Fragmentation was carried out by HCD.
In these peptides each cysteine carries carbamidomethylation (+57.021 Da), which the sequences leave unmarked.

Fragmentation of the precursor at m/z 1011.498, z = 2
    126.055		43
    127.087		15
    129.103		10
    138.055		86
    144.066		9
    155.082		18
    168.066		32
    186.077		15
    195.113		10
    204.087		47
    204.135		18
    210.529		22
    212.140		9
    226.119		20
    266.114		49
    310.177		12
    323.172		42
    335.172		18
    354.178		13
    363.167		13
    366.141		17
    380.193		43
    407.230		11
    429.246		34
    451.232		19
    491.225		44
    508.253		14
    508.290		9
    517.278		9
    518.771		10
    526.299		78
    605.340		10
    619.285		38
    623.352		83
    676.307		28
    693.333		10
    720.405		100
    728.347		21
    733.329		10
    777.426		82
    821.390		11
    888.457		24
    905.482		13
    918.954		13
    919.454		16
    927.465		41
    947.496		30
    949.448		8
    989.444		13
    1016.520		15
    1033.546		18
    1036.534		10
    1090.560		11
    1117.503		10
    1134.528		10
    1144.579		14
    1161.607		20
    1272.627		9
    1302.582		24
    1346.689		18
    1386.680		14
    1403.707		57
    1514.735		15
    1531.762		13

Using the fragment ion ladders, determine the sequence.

Neutral mass 2020.981 Da (precursor m/z 1011.498, 2+).

y-ion ladder, read starting at the C-terminus, from H2O plus a proton (19.018):
y2 204.135: +185.117 = a gap (could be G + K, in either order)
y4 429.246: +225.111 = a gap (could be P + Q, in either order)
y5 526.299: +97.053 = P
y6 623.352: +97.053 = P
y7 720.405: +97.053 = P
y8 777.426: +57.021 = G
y9 905.482: +128.056 = Q
y10 1033.546: +128.064 = Q
y11 1161.607: +128.061 = Q
y13 1346.689: +185.082 = a gap (could be A + N, or G + Q, in either order)
y14 1403.707: +57.018 = G
y15 1531.762: +128.055 = Q
Difference between MH+ and the last y ion: 490.23 = unidentified residues

b-ion series, N-terminus onward, starting at 1.007 (a proton):
b ion 266.114: +265.107 = a gap (could be H + Q, in either order)
b ion 363.167: +97.053 = P
b ion 491.225: +128.058 = Q
b ion 619.285: +128.060 = Q
b ion 676.307: +57.022 = G
b ion 733.329: +57.022 = G
b ion 989.444: +256.115 = a gap consistent with Q + Q
b ion 1117.503: +128.059 = Q
b ion 1302.582: +185.079 = a gap (could be A + N, or G + Q, in either order)

Between the cleavages of b 733.329 and y 1161.607, by the precursor mass: 128.06 = Q

These singly charged ions give only part of the sequence: <gap 265.107>PQQGGQQQQGPPP<gap 225.111><gap 185.117>.

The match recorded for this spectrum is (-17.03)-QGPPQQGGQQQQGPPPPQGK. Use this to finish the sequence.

The gap of 265.107 is (-17.03)-QGP, calculated 265.106.
The gap of 225.111 is PQ, calculated 225.111.
The gap of 185.117 is GK, calculated 185.116.
Total: 2020.972 Da calculated, 2020.981 Da from the precursor.

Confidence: 0.99
Identified fragments: 127.087: internal GP-CO; 129.103: y1-H2O; 155.082: internal GP; 195.113: internal PP; 204.135: y2; 226.119: internal PQ; 266.114: b3; 323.172: internal PPQ; 335.172: a4; 354.178: internal PQQ; 363.167: b4; 380.193: internal GPPQ; 429.246: y4; 451.232: internal PPQQ; 491.225: b5; 508.253: internal PPQQG; 517.278: y10++; 526.299: y5; 619.285: b6; 623.352: y6; 676.307: b7; 720.405: y7; 733.329: b8; 777.426: y8; 888.457: y9-NH3; 905.482: y9; 918.954: y18-NH3++; 919.454: y18-NH3++ isotope; 927.465: y18++; 989.444: b10; 1016.520: y10-NH3; 1033.546: y10; 1117.503: b11; 1144.579: y11-NH3; 1161.607: y11; 1272.627: y12-NH3; 1302.582: b13; 1346.689: y13; 1386.680: y14-NH3; 1403.707: y14; 1514.735: y15-NH3; 1531.762: y15